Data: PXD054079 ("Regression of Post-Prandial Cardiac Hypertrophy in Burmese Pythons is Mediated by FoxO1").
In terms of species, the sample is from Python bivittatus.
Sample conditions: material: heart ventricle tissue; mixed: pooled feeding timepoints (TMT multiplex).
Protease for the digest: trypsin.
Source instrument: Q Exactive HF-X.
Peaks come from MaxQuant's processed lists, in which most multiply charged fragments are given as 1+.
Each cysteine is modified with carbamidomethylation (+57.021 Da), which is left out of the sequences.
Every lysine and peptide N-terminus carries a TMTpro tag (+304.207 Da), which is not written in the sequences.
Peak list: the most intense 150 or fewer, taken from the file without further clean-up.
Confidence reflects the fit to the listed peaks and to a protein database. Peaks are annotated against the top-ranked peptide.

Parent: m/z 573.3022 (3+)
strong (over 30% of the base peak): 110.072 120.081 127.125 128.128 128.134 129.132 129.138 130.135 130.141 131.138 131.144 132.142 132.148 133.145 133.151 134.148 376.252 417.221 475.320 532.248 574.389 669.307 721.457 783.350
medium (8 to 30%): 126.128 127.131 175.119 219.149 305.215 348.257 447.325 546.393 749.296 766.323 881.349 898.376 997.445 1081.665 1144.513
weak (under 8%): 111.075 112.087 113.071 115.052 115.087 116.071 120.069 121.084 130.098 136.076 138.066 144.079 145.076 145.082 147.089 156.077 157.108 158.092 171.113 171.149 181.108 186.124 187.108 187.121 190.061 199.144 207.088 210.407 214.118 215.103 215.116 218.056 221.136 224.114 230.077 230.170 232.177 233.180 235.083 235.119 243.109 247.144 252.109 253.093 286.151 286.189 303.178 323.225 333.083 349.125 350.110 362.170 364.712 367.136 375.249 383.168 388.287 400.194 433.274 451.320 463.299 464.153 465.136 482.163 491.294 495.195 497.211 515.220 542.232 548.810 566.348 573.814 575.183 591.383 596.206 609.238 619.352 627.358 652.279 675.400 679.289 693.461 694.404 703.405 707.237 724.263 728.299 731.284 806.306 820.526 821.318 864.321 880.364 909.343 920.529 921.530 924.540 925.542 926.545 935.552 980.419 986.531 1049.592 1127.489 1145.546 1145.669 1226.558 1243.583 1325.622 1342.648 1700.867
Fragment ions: y1 = 175.119, y2 = 303.178, y3 = 417.221, y4 = 532.248, y5 = 669.307, y6 = 783.350, y7 = 898.376, y8 = 997.445, y9 = 1144.513, y10 = 1243.583, y11 = 1342.648, b1 = 376.252, b2 = 475.320, b4 = 721.457, b5 = 820.526, b6 = 935.552, b7 = 1049.592, y1-H2O = 157.108, y1-NH3 = 158.092, y2-NH3 = 286.151, y3-NH3 = 400.194, y4-NH3 = 515.220, y5-NH3 = 652.279, y6-NH3 = 766.323, y7-H2O = 880.364, y7-NH3 = 881.349, y8-NH3 = 980.419, y9-NH3 = 1127.489, y10-NH3 = 1226.558, y11-NH3 = 1325.622, a1 = 348.257, a2 = 447.325, a3 = 546.393, a4 = 693.461, internal-VV-CO = 171.149, internal-VD-CO = 187.108, internal-VV = 199.144, internal-VD = 215.103, internal-NQ-CO = 215.116, internal-VF-CO = 219.149, internal-NH-CO = 224.114, internal-DN = 230.077, internal-NQ = 243.109, internal-VF = 247.144, internal-NH = 252.109, internal-HD = 253.093, internal-FVD = 362.170, internal-DNH = 367.136, internal-DNHD = 482.163, internal-HDNQ = 495.195, immonium H = 110.072, immonium R-NH3 = 112.087, immonium F = 120.081, whole tag = 305.215, reporter = 126.128, reporter = 127.125, reporter = 127.131, reporter = 128.128, reporter = 128.134, reporter = 129.132, reporter = 129.138, reporter = 130.135, reporter = 130.141, reporter = 131.138, reporter = 131.144, reporter = 132.142, reporter = 132.148, reporter = 133.145, reporter = 133.151, reporter = 134.148, immonium H+i = 111.075, immonium F+i = 121.084
Sequences that fit:
  AVVFVDNHDNQR [confident]
Chemical formula: C68[13C]7H117N21[15N]2O23 | Precursor mass error: -1.2 ppm | Intensity explained: 83% | Bonds covered: 11 of 11 | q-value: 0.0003 | Source protein: Alpha-amylase (LOC103059250, A0A9F2KUS8) | Species: Python bivittatus | Precursor neutral mass: 1716.885 Da | Residues the ladder does not order: none